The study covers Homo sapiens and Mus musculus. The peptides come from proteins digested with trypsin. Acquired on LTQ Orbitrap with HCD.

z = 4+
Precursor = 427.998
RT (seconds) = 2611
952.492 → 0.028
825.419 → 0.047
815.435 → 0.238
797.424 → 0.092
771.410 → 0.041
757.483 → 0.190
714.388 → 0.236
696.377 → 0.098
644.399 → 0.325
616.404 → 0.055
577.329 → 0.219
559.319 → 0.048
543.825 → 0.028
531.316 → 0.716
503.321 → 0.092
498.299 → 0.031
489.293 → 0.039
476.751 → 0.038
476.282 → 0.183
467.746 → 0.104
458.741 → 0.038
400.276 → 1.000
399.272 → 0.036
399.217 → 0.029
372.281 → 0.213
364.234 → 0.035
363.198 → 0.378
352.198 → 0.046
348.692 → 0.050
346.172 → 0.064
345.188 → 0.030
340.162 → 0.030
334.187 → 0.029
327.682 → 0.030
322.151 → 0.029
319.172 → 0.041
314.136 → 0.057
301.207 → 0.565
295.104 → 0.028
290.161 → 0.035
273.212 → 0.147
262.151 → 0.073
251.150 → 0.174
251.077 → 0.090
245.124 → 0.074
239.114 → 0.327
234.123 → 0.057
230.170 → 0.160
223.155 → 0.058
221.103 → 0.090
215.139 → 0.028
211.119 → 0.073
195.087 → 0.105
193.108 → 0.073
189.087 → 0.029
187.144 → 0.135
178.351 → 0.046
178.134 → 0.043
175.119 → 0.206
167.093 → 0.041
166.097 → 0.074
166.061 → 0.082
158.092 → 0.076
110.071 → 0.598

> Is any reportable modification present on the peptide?
Yes, record a TMT 6/10/11-plex tag on the N-terminus.

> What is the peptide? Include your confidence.
#1 [TMT6plex]-AVMLLHTHTITSR (firm)

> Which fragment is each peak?
110.07 H immonium, 158.09 y1-NH3+, 175.12 y1+, 187.14 internal-TI-CO, 189.09 internal-TS, 211.12 internal-HT-CO, 215.14 internal-TI, 221.10 internal-HT-H2O, 223.16 internal-LH-CO, 230.17 tag ion, 239.11 internal-HT, 245.12 y2-NH3+, 251.15 internal-LH, 262.15 y2+, 273.21 a1+, 301.21 b1+, 322.15 internal-THT-H2O, 334.19 internal-LHT-H2O, 340.16 internal-THT, 345.19 y3-H2O+, 346.17 y3-NH3+, 348.69 y6-H2O++, 352.20 internal-LHT, 363.20 y3+, 364.23 internal-LLH, 372.28 a2+, 399.22 y7-H2O++, 400.28 b2+, 467.75 y8-H2O++, 476.28 y4+, 476.75 y8++, 489.29 b7-H2O++, 498.30 b7++, 503.32 a3+, 531.32 b3+, 559.32 y5-H2O+, 577.33 y5+, 616.40 a4+, 644.40 b4+, 696.38 y6-H2O+, 714.39 y6+, 757.48 b5+, 797.42 y7-H2O+, 815.44 y7+, 952.49 y8+

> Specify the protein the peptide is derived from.
Stalled ribosome sensor GCN1 (GCN1, Q92616, Homo sapiens), residues 950 to 962.

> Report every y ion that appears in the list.
y1, y2, y3, y4, y5, y6, y7 and y8.

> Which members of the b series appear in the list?
b1, b2, b3, b4, b5 and b7.

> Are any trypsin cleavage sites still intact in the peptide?
No missed cleavages.